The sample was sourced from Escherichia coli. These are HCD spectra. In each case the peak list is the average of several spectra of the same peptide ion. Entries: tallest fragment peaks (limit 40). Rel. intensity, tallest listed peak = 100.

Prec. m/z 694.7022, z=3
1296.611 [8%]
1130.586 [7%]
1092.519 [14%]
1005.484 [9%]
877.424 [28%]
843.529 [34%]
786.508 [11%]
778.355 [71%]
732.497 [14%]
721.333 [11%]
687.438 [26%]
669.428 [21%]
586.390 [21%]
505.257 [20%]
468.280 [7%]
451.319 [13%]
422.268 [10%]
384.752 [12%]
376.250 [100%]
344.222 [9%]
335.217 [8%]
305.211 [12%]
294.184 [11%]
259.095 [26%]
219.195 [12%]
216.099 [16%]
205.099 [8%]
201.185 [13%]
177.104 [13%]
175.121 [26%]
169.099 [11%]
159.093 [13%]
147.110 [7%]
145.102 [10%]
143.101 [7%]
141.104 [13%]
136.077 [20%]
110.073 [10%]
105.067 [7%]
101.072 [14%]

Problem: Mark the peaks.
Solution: 101.072 imm(Q); 159.093 imm(W); 175.121 y1; 177.104 internal GF-CO; 205.099 internal GF; 216.099 internal SQ; 305.211 cleaved tag; 376.250 b1; 468.280 internal PLTVG; 505.257 y4; 586.390 b3; 669.428 b4-H2O; 687.438 b4; 721.333 y6; 778.355 y7; 786.508 b5; 843.529 b6; 877.424 y8; 1005.484 y9; 1092.519 y10; 1296.611 y12

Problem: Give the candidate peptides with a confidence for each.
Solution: [iTRAQ8plex]-APLTVGFSQVGSESGWR
Reliability: almost certain
Also possible: none

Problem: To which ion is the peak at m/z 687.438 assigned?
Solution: The ion observed at m/z 687.438 is b4. It represents the first 4 residues (APLT), charge 1+.

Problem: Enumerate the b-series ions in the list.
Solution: b1, b3, b4, b5 and b6.